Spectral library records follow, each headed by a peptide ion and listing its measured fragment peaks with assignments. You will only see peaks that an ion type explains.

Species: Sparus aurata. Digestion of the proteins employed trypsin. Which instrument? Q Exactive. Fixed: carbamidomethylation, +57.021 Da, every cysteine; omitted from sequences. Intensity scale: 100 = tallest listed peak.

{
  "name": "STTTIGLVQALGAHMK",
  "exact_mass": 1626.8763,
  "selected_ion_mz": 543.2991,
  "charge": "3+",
  "ms2": [[161.092, 61, "a2"], [189.087, 45, "b2"], [272.159, 27, "int. TIG"], [278.153, 28, "y2"], [284.196, 33, "int. IGL"], [415.212, 50, "y3"], [486.251, 31, "y4"], [656.354, 60, "y6"], [727.390, 100, "y7"], [838.423, 70, "y8-NH3"], [855.447, 57, "y8"], [954.521, 45, "y9"], [1124.622, 36, "y11"]]
}
Probability: 99%

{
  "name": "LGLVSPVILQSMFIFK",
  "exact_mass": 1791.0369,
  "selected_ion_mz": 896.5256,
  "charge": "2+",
  "ms2": [[129.102, 25, "y1-H2O"], [171.113, 31, "b2"], [270.180, 21, "int. GLV"], [284.160, 33, "int. VSP"], [284.197, 100, "b3"], [294.180, 22, "y2"], [310.212, 35, "int. PVI"], [357.214, 20, "int. GLVS"], [772.407, 36, "y6"], [883.431, 17, "y7-NH3"], [900.467, 24, "y7"], [1013.549, 43, "y8"], [1126.631, 23, "y9"], [1127.641, 26, "y9 M+1"], [1322.751, 76, "y11"], [1409.784, 55, "y12"]]
}
Probability: 99%

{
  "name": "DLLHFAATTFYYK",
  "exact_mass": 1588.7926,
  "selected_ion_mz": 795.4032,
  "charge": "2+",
  "ms2": [[110.072, 100, "imm(H)"], [120.081, 35, "imm(F)"], [129.102, 31, "y1-H2O"], [130.086, 29, "y1-NH3"], [136.076, 94, "imm(Y)"], [147.113, 48, "y1"], [201.123, 33, "a2"], [229.118, 29, "b2"], [251.150, 17, "int. LH"], [285.134, 17, "int. HF"], [310.176, 39, "y2"], [473.239, 19, "y3"], [479.261, 44, "b4"], [624.805, 38, "y10 2+"], [626.326, 13, "b5"], [697.365, 16, "b6"], [768.402, 16, "b7"], [893.433, 13, "y7"], [964.477, 34, "y8"], [1099.554, 13, "b10-H2O"], [1111.545, 37, "y9"]]
}
Probability: 99%